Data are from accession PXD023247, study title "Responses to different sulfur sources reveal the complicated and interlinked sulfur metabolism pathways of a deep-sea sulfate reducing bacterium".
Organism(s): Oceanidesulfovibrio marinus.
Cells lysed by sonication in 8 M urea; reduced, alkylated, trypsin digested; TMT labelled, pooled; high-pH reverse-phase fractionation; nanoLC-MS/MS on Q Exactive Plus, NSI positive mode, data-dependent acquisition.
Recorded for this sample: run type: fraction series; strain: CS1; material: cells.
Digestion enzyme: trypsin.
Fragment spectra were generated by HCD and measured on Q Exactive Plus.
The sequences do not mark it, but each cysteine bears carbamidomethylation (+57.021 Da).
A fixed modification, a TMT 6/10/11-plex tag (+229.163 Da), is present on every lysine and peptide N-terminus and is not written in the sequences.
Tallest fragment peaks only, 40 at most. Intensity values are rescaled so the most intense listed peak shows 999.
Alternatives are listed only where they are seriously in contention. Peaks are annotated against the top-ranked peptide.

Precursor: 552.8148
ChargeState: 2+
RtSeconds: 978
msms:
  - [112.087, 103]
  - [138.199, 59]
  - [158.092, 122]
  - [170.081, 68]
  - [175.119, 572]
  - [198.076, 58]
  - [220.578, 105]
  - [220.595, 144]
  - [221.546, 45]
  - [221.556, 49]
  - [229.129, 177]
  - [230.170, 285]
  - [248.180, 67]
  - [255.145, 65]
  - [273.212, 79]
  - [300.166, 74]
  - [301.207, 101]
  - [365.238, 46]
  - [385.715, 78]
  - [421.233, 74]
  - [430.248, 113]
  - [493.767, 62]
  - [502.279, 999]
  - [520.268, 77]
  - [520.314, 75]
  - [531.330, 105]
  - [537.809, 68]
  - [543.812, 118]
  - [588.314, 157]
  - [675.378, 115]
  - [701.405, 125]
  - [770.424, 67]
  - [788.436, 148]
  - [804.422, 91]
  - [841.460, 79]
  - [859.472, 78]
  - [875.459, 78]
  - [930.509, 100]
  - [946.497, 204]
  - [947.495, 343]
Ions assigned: 175.119 (y1), 675.378 (y7), 804.422 (y8), 301.207 (b1), 430.248 (b2), 588.314 (b4), 701.405 (b5), 788.436 (b6), 859.472 (b7), 930.509 (b8), 158.092 (y1-NH3), 229.129 (y2-NH3), 300.166 (y3-NH3), 770.424 (b6-H2O), 841.460 (b7-H2O), 273.212 (a1), 543.812 (prec-H2O++), 112.087 (immonium R-NH3), 230.170 (tag ion)
Match: AESALSAAR (very high)
Formula: C43[13C]4H82N13[15N]O16 | Precursor error: +1.1 ppm | Cleavages seen: 7 of 8 | Measured neutral mass: 1103.615 Da